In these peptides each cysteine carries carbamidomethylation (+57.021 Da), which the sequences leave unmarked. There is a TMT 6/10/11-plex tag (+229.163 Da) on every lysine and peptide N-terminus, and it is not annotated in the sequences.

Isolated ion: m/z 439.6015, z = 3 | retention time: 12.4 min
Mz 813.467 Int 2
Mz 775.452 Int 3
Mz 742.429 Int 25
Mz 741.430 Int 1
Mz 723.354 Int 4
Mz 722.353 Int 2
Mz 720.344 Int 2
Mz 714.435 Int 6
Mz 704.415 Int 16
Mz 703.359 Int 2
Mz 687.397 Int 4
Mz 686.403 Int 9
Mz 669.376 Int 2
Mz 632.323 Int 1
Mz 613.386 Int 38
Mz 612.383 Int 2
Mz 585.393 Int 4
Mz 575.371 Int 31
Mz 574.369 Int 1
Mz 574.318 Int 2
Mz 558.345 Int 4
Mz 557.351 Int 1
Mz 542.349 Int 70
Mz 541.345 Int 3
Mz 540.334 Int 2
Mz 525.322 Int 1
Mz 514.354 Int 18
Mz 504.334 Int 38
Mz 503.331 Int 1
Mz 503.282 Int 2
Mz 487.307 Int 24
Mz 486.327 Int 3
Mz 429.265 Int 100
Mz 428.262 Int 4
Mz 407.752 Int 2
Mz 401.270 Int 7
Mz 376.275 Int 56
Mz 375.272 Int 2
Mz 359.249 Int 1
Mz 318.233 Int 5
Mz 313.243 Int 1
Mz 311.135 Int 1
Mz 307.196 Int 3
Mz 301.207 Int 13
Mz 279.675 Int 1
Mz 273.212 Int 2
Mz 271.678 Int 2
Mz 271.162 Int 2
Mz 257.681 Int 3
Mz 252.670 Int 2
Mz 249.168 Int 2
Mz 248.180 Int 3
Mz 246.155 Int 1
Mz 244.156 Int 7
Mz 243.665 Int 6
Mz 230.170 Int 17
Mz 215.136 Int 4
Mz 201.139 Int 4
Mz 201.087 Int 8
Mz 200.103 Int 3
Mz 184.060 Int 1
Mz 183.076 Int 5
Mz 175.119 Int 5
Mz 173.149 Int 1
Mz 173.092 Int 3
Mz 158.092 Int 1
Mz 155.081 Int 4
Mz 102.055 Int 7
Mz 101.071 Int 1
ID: AQIAEAQK
Posterior probability: 99%
Modified residues: only the fixed ones; Elemental formula: C52[13C]8H103N13[15N]2O17; Calculated mass: 1315.7865 Da; Precursor mass error: -2.9 ppm; Cleavages seen: 7 of 7; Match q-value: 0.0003; Protein match: ATP synthase subunit delta, mitochondrial (CTHT_0024170, G0S5B0); Precursor neutral mass: 1315.783 Da; Residues the ladder does not order: none
Fragment matches:
376.275 y1+
504.334 y2+
252.670 y2++
575.371 y3+
704.415 y4+
775.452 y5+
301.207 b1+
429.265 b2+
542.349 b3+
613.386 b4+
742.429 b5+
813.467 b6+
359.249 y1-NH3+
486.327 y2-H2O+
487.307 y2-NH3+
244.156 y2-NH3++
558.345 y3-NH3+
279.675 y3-NH3++
686.403 y4-H2O+
525.322 b3-NH3+
273.212 a1+
401.270 a2+
514.354 a3+
585.393 a4+
714.435 a5+
173.092 int(AE-CO)
183.076 int(AE-H2O)
200.103 int(AQ)
201.087 int(AE)
101.071 imm. Q
102.055 imm. E
230.170 intact tag

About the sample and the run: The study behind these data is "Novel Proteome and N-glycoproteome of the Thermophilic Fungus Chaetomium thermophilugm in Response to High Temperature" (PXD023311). organism=Thermochaetoides thermophila. The digestion used trypsin. Mass spectrometer Q Exactive Plus, fragmentation HCD.